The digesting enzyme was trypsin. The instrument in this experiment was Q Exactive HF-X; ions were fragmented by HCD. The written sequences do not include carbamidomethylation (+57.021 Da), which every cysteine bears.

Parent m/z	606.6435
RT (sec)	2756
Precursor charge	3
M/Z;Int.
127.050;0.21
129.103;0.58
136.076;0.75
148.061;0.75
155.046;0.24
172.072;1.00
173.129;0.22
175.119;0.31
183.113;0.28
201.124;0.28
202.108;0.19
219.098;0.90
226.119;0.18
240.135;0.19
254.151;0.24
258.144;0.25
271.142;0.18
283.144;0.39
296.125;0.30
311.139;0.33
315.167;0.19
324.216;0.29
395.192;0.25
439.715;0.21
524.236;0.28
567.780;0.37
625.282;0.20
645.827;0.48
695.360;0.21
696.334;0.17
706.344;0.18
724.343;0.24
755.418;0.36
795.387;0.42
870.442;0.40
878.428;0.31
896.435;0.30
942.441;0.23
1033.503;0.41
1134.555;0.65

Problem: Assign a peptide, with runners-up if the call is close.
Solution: GNVSAVGVTYDGHTALTR - firm

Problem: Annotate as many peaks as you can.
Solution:
175.119	y(1)
755.418	y(7)
870.442	y(8)
1033.503	y(9)
1134.555	y(10)
567.780	y(10)++
645.827	y(12)++
695.360	y(13)++
172.072	b(2)
271.142	b(3)
155.046	b(2)-NH3
240.135	internal VSA-H2O
258.144	internal VSA
315.167	internal SAVG
136.076	immonium Y

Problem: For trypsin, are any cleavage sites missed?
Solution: Missed cleavages: none.

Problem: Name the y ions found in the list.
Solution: y1, y7, y8, y9, y10, y12 and y13.

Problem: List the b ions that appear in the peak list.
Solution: b2 and b3.

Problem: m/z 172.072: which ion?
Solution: The signal at m/z 172.072 is annotated b(2): the first 2 residues (GN), charge 1+.